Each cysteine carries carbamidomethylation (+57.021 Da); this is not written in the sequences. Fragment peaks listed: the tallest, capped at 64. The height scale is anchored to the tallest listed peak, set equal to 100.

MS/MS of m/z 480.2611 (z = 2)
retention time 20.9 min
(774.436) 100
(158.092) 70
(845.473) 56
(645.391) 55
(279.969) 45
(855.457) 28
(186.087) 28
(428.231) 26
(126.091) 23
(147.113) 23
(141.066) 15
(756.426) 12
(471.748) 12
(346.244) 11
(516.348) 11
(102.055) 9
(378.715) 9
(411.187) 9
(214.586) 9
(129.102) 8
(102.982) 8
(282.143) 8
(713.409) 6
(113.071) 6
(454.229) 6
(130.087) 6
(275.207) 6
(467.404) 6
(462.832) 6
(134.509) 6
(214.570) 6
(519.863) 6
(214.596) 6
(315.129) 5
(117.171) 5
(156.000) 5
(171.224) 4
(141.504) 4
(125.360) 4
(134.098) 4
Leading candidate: NAEEK(ac)AKK
P(correct): 99%
Mods: acetylation on K5 | Calculated mass: 958.5084 Da | Mass error: -0.7 ppm | Explained intensity: 66% | Backbone bonds with an ion: 7 of 7 | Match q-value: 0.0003
Fragment annotation: 774.436 y6+, 158.092 a2+, 845.473 y7+, 645.391 y5+, 186.087 b2+, 126.091 immonium K(ac)-NH3, 147.113 y1+, 756.426 y6-H2O+, 471.748 precursor-NH3++, 346.244 y3+, 516.348 y4+, 102.055 immonium E, 378.715 y6-H2O++, 129.102 y1-H2O+, 130.087 y1-NH3+, 275.207 y2+, 315.129 b3+

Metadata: The biological material was derived from Mus musculus. Conditions of this sample: genotype: PABPN1 knockdown (shRNA); extract: acetyl-lysine peptide enrichment. The protease used was trypsin. Acquisition was done on Q Exactive.